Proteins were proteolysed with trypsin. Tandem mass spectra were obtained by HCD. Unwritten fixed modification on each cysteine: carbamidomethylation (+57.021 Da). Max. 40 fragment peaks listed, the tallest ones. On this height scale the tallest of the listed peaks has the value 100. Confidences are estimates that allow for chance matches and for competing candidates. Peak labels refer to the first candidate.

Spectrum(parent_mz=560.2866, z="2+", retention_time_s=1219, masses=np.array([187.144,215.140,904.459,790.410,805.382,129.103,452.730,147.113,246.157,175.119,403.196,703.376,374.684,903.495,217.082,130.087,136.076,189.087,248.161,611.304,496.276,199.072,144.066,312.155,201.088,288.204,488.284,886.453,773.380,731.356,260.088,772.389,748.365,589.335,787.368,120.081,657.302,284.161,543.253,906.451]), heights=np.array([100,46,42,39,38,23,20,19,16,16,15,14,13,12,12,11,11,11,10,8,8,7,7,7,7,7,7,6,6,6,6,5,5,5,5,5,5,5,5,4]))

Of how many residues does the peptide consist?
Length: 10 residues.

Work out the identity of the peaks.
175.119,y1 +R
288.204,y2 +I
488.284,y4 +AE
589.335,y5 +T
703.376,y6 +N
790.410,y7 +S
903.495,y8 +L
217.082,b2 +DT
772.389,y7-18
773.380,y7-17
199.072,b2-18
312.155,b3-18
189.087,a2

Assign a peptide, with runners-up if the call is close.
- DTLSNTAEIR [99%]